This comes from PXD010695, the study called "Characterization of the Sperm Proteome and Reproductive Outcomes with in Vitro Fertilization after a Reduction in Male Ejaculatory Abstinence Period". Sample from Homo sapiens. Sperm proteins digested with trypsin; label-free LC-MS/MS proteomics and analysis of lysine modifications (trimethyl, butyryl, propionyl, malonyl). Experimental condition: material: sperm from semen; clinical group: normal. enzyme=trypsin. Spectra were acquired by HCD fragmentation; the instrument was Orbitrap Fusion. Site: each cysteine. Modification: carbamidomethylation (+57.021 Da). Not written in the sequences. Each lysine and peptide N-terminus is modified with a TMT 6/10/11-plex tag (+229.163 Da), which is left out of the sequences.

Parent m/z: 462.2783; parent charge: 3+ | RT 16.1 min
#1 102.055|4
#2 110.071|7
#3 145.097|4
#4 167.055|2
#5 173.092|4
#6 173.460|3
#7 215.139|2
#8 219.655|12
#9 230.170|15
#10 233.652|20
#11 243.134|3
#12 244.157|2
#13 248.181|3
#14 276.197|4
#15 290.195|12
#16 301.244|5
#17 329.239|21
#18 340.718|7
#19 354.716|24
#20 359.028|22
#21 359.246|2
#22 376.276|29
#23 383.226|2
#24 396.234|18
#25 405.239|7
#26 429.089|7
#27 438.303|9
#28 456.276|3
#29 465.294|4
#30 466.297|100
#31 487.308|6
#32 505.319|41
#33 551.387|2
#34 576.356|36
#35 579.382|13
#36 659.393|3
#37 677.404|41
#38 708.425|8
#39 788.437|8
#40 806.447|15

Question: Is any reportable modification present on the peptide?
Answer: No, none.

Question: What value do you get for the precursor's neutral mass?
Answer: Neutral mass = 3 × (m/z − 1.00728) = 1383.813 Da.

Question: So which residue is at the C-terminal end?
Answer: K = lysine.

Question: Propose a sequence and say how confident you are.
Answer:
1. VHLETAEK	99%

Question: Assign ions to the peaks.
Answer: 102.055 = E immonium, 110.071 = H immonium, 145.097 = internal TA-28, 173.092 = internal TA, 215.139 = internal LE-28, 230.170 = whole tag, 233.652 = b2^2, 243.134 = internal LE, 244.157 = y2-18^2, 290.195 = b3^2, 301.244 = a1, 329.239 = b1, 354.716 = b4^2, 359.246 = y1-17, 376.276 = y1, 396.234 = b5-18^2, 405.239 = b5^2, 438.303 = a2, 456.276 = precursor-18^3, 466.297 = b2, 487.308 = y2-18, 505.319 = y2, 551.387 = a3, 576.356 = y3, 579.382 = b3, 659.393 = y4-18, 677.404 = y4, 708.425 = b4, 788.437 = y5-18, 806.447 = y5